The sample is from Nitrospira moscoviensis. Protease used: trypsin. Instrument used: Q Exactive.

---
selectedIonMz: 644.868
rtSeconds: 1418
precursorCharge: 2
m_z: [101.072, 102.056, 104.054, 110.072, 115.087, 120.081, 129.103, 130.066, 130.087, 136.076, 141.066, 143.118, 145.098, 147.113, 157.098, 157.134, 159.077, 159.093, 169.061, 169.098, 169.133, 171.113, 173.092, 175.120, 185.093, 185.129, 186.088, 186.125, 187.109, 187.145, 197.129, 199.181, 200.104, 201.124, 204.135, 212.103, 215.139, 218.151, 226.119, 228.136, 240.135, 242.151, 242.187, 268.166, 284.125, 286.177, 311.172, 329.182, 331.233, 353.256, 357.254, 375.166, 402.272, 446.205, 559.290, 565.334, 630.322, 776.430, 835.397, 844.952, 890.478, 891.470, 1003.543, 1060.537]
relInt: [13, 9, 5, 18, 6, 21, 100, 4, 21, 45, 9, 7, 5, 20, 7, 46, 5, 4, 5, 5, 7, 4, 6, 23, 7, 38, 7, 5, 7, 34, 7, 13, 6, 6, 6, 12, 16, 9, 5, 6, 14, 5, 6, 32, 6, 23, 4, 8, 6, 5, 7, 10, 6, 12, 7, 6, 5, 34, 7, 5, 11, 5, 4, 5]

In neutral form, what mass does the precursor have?
1287.721 Da, from (m/z − 1.00728) × 2.

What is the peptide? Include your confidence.
ALTLNPNYALAK (high)

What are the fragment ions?
129.103 is y1-H2O; 130.087 is y1-NH3; 136.076 is Imm-Y; 147.113 is y1; 157.134 is a2; 185.129 is b2; 201.124 is y2-NH3; 218.151 is y2; 268.166 is b3-H2O; 286.177 is b3; 311.172 is internal TLN-H2O; 329.182 is internal TLN; 331.233 is y3; 375.166 is internal PNY; 402.272 is y4; 446.205 is internal PNYA; 559.290 is internal PNYAL; 565.334 is y5; 630.322 is internal PNYALA; 776.430 is y7; 890.478 is y8

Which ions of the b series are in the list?
b2 and b3.

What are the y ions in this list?
y1, y2, y3, y4, y5, y7 and y8.